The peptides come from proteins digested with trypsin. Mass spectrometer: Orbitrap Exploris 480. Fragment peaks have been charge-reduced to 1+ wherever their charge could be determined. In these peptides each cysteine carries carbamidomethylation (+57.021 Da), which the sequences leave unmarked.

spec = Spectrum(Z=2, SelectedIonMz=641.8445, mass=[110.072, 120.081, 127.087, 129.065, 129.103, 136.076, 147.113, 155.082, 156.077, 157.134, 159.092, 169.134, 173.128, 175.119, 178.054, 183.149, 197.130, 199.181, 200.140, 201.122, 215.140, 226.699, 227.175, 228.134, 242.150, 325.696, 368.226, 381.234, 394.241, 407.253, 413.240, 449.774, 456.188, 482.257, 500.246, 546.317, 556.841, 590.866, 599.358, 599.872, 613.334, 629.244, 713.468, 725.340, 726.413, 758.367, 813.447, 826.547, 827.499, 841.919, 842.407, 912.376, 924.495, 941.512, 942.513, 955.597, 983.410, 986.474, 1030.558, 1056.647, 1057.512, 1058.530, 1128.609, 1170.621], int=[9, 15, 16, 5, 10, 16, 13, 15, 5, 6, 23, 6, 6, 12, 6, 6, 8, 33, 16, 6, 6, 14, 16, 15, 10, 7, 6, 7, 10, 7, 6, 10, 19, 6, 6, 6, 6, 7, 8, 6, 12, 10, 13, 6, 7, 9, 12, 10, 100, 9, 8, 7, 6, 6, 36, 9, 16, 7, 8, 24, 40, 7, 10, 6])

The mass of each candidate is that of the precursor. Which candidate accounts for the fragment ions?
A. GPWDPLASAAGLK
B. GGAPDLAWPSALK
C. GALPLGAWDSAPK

Best fit: A
b and y ions matched: 6 for A, 2 for B and 4 for C.

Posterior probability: 99%
Annotation: 147.113 y_1, 827.499 y_9, 1128.609 y_11, 613.334 y_12++, 155.082 b_2, 456.188 b_4, 129.103 y_1-H2O, 599.358 y_7-H2O, 127.087 a_2, 242.150 AGL internal, 159.092 W immonium